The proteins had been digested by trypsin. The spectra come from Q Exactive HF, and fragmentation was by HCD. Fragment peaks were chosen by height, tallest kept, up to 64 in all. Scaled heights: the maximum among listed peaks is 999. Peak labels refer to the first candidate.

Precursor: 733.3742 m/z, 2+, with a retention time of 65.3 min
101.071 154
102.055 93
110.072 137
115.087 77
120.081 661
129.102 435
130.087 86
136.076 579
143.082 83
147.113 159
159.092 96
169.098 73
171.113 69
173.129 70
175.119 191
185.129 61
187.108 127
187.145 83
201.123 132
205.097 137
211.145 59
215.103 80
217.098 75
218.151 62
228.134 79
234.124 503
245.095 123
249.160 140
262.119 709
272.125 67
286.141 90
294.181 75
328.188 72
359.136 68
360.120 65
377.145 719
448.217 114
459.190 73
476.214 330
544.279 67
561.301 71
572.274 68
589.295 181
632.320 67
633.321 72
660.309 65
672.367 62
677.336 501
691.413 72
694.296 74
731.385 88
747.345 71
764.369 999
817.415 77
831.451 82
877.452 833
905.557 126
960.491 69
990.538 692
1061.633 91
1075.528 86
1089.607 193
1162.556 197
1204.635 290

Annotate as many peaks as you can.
{"120.081": "imm. F", "173.129": "int IS-CO", "175.119": "y1", "187.108": "int DV-CO", "201.123": "int IS", "205.097": "int FG", "215.103": "int DV", "234.124": "a2", "245.095": "b2-NH3", "262.119": "b2", "272.125": "int SPS", "328.188": "int DVL", "359.136": "b3-H2O", "360.120": "b3-NH3", "377.145": "b3", "448.217": "a4", "459.190": "b4-NH3", "476.214": "b4", "561.301": "a5", "572.274": "b5-NH3", "589.295": "b5", "660.309": "y6-NH3", "677.336": "y6", "747.345": "y7-NH3", "764.369": "y7", "877.452": "y8", "990.538": "y9", "1089.607": "y10", "1204.635": "y11"}

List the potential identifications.
NFDVLISPSFGNR
Certainty: 99%
Lower-ranked matches: n/a

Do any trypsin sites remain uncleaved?
Zero missed sites.